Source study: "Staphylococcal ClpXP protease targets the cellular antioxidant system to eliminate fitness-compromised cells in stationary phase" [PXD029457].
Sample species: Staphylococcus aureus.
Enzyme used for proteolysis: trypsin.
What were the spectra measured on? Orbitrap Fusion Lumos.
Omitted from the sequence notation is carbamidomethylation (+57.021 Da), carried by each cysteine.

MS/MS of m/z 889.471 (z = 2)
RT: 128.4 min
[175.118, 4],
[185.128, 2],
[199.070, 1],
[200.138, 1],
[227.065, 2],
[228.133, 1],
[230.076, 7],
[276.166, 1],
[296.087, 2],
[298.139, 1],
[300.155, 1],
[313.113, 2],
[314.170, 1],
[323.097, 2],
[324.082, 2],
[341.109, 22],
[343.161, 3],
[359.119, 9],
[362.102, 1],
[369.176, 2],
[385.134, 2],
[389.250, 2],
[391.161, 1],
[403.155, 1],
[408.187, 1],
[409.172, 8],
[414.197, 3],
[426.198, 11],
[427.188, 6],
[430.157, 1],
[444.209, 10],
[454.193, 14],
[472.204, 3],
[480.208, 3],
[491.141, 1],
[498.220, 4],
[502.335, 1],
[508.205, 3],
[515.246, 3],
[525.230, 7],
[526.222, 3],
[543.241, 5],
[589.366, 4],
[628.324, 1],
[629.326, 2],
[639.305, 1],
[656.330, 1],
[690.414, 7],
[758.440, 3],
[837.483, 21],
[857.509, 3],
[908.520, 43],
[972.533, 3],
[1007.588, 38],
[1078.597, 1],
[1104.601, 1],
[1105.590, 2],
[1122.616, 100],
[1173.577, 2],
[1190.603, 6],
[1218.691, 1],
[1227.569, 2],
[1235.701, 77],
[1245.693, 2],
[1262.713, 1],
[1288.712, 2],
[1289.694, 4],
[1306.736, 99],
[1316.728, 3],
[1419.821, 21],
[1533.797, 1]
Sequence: EN(deam)NIAIDVAFTSLLTR (likely, 70%); or ENN(deam)IAIDVAFTSLLTR (unlikely, 30%)
Source protein: 2,3-bisphosphoglycerate-dependent phosphoglycerate mutase (gpmA, P65708) | Precursor neutral mass: 1776.927 Da
Explained peaks (first sequence): 1122.616: y10; 1306.736: y12; 1235.701: y11; 908.520: y8; 1007.588: y9; 341.109: b3-H2O; 1419.821: y13; 837.483: y7; 454.193: b4-H2O; 444.209: a4; 359.119: b3; 690.414: y6; 525.230: b5-H2O; 230.076: int N(deam)N; 543.241: b5; 589.366: y5; 175.118: y1; 343.161: int N(deam)NI; 414.197: int N(deam)NIA; 472.204: b4; 515.246: a5; 1105.590: y10-NH3; 389.250: y3; 227.065: b2-H2O; 185.128: int IA; 276.166: y2; 200.138: int NI-CO; 228.133: int NI; 656.330: b6; 300.155: int AID; 502.335: y4; 1104.601: y10-H2O